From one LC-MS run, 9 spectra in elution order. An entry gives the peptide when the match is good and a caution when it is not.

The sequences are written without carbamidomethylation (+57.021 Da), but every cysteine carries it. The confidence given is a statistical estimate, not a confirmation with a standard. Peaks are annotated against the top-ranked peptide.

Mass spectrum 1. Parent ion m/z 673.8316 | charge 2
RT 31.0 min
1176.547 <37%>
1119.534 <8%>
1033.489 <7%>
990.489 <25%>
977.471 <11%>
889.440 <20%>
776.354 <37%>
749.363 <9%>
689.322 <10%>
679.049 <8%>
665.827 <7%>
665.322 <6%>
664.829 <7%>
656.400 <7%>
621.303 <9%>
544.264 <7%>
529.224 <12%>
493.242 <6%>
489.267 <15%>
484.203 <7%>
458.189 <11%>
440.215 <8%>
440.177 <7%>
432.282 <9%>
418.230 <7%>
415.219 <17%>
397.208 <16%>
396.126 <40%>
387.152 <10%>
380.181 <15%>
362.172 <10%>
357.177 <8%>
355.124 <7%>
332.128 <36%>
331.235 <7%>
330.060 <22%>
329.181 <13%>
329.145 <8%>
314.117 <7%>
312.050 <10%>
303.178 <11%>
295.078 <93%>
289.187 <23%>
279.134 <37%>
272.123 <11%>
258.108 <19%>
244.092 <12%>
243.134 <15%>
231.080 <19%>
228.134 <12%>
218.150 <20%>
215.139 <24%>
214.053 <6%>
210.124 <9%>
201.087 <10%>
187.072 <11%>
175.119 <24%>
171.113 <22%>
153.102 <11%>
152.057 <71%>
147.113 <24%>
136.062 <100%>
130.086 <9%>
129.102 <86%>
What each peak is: b1 at 171.113, y1 at 175.119, b2-H2O at 210.124, b2 at 228.134, y2 at 303.178, a3 at 329.181, b3 at 357.177, int QEE at 387.152, b4-H2O at 440.215, p-H2O^2 at 664.829, p-NH3^2 at 665.322, p-NH3^2 isotope at 665.827, y5 at 689.322, y6 at 776.354, y7 at 889.440, y8 at 990.489, y9 at 1119.534, y10 at 1176.547
Rank 1: (ac)-KGETLSQEEQR
Confidence in the match: probable, 90%

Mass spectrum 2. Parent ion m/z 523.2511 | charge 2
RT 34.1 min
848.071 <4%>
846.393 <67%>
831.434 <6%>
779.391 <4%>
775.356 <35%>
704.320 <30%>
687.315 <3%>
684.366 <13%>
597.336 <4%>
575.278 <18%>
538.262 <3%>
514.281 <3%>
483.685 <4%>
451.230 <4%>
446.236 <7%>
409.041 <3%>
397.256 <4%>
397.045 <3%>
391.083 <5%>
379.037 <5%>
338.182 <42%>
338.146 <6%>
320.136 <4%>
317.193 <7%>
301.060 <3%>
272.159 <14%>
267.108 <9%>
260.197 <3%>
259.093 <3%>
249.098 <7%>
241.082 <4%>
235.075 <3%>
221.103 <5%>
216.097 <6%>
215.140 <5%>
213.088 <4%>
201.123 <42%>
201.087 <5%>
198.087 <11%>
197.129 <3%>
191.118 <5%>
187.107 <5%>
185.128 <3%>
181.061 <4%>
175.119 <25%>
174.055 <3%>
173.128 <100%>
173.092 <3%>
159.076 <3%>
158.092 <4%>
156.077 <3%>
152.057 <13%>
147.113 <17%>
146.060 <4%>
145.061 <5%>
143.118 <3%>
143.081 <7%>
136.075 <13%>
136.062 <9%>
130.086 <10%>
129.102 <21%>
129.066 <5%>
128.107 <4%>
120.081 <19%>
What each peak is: y1-H2O at 129.102, y1-NH3 at 130.086, y1 at 147.113, b2-H2O at 249.098, b2 at 267.108, b3-H2O at 320.136, b3 at 338.146, b4 at 451.230, y6 at 779.391
Rank 1: EHAIEEW(kyn)K
Confidence in the match: possible, 40%

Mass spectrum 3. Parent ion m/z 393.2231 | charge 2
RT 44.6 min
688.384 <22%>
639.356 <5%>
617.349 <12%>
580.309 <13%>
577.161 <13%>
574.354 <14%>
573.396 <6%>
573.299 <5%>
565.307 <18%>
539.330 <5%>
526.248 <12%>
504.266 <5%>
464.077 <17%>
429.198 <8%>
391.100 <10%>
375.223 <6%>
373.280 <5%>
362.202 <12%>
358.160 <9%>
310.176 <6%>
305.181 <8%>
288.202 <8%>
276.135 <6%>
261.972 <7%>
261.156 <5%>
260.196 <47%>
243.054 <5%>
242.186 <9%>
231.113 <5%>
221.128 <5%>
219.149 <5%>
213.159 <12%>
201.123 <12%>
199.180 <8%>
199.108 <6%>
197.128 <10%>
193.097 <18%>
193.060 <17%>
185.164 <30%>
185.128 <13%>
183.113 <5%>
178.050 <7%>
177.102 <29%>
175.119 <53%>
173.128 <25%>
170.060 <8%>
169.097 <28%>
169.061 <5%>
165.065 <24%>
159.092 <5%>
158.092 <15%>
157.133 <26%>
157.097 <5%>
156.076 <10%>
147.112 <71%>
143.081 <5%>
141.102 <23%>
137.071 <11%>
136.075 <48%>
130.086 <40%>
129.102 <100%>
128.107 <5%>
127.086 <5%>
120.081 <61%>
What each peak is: y1-H2O at 129.102, y1-NH3 at 130.086, a2 at 141.102, y1 at 147.112, b2 at 169.097, y2-H2O at 242.186, y2 at 260.196, int IED at 358.160, y3 at 375.223, int AIED at 429.198, y4 at 504.266, b5 at 526.248, y5 at 617.349, y6 at 688.384
Rank 1: PAIEDLK
Confidence in the match: confident, 99%

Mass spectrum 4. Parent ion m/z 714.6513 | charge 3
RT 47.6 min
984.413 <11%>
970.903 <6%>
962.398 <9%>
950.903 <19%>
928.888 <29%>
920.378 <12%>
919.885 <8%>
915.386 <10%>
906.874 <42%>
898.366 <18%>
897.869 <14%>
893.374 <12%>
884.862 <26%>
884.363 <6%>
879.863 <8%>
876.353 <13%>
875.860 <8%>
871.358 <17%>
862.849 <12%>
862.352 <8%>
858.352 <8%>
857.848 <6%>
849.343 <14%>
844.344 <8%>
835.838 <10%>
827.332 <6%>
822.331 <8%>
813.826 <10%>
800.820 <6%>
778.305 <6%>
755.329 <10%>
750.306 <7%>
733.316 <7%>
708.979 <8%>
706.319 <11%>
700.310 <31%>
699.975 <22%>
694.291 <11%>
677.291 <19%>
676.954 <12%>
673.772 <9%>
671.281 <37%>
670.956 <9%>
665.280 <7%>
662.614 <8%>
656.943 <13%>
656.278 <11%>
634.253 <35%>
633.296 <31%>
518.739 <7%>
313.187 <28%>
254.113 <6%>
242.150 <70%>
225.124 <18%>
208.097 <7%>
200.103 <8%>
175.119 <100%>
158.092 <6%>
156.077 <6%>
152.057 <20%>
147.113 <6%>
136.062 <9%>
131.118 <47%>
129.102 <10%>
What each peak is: y1-NH3 at 158.092, y1 at 175.119, b2-NH3 at 225.124, b2 at 242.150, b3 at 313.187, y6 at 633.296, y21^3 at 676.954, y21^3 isotope at 677.291, p-NH3^3 at 708.979, y15^2 at 750.306, y17-NH3^2 at 835.838, y17^2 at 844.344, y18-NH3^2 at 871.358, y18^2 at 879.863, y19-NH3^2 at 906.874, y19^2 at 915.386, y20^2 at 950.903
Rank 1: IQAAASTPTNATAASDANTGDR with a calcium ion in place of two protons (+37.947 Da) (unlocalised)
Confidence in the match: possible, 40%

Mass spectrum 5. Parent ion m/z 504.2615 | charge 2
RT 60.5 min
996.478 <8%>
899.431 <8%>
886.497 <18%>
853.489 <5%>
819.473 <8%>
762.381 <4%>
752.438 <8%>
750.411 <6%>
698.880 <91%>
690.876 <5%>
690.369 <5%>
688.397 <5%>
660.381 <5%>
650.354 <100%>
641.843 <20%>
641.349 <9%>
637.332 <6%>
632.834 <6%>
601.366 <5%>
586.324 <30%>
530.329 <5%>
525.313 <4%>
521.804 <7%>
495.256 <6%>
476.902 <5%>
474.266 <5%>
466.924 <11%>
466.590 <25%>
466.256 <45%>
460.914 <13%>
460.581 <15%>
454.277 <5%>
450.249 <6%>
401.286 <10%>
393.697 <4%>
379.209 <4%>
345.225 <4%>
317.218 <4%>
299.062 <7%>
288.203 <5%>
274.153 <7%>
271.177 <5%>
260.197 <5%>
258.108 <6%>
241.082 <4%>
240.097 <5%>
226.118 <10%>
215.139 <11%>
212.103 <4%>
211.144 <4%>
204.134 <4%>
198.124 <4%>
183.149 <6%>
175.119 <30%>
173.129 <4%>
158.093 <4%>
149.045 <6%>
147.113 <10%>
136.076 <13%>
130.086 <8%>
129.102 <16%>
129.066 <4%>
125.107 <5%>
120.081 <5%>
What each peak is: imm. Y at 136.076, y1-NH3 at 158.093, y1 at 175.119, b2-H2O at 240.097, b2-NH3 at 241.082, b2 at 258.108, y2-NH3 at 271.177, y2 at 288.203, y3 at 345.225, y4 at 474.266, p-H2O^2 at 495.256, y5 at 637.332, y6 at 750.411
Rank 1: QELYEGLR
Confidence in the match: probable, 90%

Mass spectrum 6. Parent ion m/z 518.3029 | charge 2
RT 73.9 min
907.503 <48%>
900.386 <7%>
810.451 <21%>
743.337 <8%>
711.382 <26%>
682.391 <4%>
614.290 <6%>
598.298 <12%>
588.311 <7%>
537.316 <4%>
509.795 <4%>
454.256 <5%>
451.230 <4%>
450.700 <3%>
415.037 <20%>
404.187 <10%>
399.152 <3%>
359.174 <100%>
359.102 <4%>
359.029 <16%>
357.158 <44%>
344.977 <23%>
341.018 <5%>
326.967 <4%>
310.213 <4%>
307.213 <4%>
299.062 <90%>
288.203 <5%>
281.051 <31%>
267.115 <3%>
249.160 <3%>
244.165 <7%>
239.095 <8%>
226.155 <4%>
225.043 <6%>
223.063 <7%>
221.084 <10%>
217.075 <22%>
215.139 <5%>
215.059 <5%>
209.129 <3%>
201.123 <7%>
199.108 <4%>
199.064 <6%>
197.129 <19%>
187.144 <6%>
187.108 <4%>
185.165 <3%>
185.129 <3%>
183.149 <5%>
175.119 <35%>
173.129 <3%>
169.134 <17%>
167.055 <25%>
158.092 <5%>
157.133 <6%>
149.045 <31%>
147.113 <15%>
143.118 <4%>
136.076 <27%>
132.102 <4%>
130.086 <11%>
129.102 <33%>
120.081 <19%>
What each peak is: imm. F at 120.081, y1-NH3 at 158.092, y1 at 175.119, b2-NH3 at 209.129, b2 at 226.155, b3-H2O at 307.213, int PVL at 310.213, y3 at 451.230, y7^2 at 454.256, y4 at 598.298, y5 at 711.382, y6 at 810.451, y7 at 907.503
Rank 1: KPVLFFER
Confidence in the match: confident, 99%

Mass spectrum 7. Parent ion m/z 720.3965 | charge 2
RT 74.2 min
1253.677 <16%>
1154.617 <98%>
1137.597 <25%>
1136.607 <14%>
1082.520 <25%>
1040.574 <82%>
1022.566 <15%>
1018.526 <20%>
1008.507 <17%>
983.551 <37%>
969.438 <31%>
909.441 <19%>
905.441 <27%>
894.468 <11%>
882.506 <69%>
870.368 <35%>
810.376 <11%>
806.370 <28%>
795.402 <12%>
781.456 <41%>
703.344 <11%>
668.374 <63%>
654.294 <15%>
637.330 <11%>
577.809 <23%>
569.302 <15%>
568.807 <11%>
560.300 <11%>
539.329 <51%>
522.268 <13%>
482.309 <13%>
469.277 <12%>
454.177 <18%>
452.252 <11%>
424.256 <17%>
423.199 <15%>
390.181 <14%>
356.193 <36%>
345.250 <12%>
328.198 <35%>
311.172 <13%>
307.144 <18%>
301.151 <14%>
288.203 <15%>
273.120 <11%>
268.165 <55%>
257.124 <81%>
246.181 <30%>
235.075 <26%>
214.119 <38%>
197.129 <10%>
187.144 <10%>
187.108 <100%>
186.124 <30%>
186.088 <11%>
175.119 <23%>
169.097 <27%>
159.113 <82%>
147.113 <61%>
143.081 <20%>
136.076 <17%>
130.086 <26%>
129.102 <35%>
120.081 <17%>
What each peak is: y1-H2O at 129.102, y1-NH3 at 130.086, y1 at 147.113, a2 at 159.113, b2-H2O at 169.097, int VN-CO at 186.124, b2 at 187.108, int VN at 214.119, y2 at 246.181, b3-H2O at 268.165, int NGT at 273.120, int SVN at 301.151, y3 at 345.250, int EGHV at 423.199, y4 at 482.309, y5 at 539.329, y11-H2O^2 at 568.807, y11-NH3^2 at 569.302, y11^2 at 577.809, y6 at 668.374, y7 at 781.456, y8 at 882.506, y9 at 983.551, y10-H2O at 1022.566, y10 at 1040.574, y11-H2O at 1136.607, y11-NH3 at 1137.597, y11 at 1154.617, y12 at 1253.677
Rank 1: VSVNGTTIEGHVVK
Confidence in the match: confident, 99%

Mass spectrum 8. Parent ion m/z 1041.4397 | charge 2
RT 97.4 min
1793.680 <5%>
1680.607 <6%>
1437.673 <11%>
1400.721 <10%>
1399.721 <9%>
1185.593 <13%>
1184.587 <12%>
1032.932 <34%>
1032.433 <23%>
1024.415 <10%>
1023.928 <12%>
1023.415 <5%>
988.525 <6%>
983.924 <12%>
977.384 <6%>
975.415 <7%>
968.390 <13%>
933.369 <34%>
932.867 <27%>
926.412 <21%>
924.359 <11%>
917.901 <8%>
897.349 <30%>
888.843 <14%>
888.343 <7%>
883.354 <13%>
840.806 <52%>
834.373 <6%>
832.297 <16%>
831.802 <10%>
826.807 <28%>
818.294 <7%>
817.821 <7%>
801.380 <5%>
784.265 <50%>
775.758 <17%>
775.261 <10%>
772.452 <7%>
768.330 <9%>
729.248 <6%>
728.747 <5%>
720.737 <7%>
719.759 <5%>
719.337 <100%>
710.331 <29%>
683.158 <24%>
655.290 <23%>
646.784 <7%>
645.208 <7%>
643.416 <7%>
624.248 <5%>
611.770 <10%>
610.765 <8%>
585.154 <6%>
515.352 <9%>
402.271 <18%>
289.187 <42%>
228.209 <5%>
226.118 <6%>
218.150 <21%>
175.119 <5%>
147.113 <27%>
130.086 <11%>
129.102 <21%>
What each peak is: y1-H2O at 129.102, y1-NH3 at 130.086, y1 at 147.113, y2 at 218.150, y3 at 289.187, y4 at 402.271, y5 at 515.352, y6 at 643.416, b6 at 683.158, y13-NH3^2 at 768.330, y7 at 772.452, y16-NH3^2 at 917.901, y16^2 at 926.412, y17-NH3^2 at 975.415, y17^2 at 983.924, y9 at 988.525, p-H2O^2 at 1032.433, p-NH3^2 at 1032.932, y12 at 1399.721, y12 isotope at 1400.721, b14 at 1680.607, b15 at 1793.680
Rank 1: DDANNDPQWSEEQLIAAK with a calcium ion in place of two protons (+37.947 Da) (unlocalised)
Confidence in the match: probable, 90%

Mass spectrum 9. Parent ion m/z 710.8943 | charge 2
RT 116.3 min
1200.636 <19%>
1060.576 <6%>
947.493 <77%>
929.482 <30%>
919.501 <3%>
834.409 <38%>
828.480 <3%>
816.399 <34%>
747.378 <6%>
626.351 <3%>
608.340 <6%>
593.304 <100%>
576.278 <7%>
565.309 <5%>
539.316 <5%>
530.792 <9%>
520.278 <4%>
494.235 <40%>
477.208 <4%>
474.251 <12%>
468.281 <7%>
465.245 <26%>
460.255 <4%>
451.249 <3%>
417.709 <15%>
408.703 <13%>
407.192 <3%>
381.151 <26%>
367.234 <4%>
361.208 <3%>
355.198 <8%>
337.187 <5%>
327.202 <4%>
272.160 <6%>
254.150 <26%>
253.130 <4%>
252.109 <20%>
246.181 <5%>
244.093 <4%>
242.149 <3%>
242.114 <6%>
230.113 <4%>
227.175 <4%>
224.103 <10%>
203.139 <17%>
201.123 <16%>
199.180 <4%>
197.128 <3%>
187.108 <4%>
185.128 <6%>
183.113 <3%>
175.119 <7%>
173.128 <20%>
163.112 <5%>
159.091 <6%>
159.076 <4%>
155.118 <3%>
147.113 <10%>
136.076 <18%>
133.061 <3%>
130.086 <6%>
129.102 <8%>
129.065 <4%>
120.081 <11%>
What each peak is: int AS at 159.076, int SL-CO at 173.128, int SL-H2O at 183.113, y2-H2O at 185.128, int VP at 197.128, int LI-CO at 199.180, int SL at 201.123, y2 at 203.139, int PGS-H2O at 224.103, int LI at 227.175, int PGS at 242.114, b2 at 252.109, int VPG at 254.150, y3-H2O at 272.160, int PGSL at 355.198, y4 at 361.208, int IVPG at 367.234, b3 at 381.151, b8-H2O^2 at 408.703, b8^2 at 417.709, b9-H2O^2 at 465.245, int PGSLI at 468.281, b9^2 at 474.251, b4-NH3 at 477.208, b4 at 494.235, b10^2 at 530.792, int PGSLIA at 539.316, a5 at 565.309, b5-NH3 at 576.278, b5 at 593.304, b7 at 747.378, b8-H2O at 816.399, y9 at 828.480, b8 at 834.409, a9 at 919.501, b9-H2O at 929.482, b9 at 947.493, b10 at 1060.576, b12-H2O at 1200.636
Rank 1: NHEIVPGSLIASIA
Confidence in the match: confident, 99%

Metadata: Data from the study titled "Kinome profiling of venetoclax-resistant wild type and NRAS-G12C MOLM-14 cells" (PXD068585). Organism of origin: Homo sapiens. Conditions of this sample: strain: MOLM-14; material: cells; genotype: NRAS G12C; extract: multiplexed kinase inhibitor bead enrichment. Digestion: trypsin. The measurements used Q Exactive HF as the mass spectrometer and HCD for fragmentation.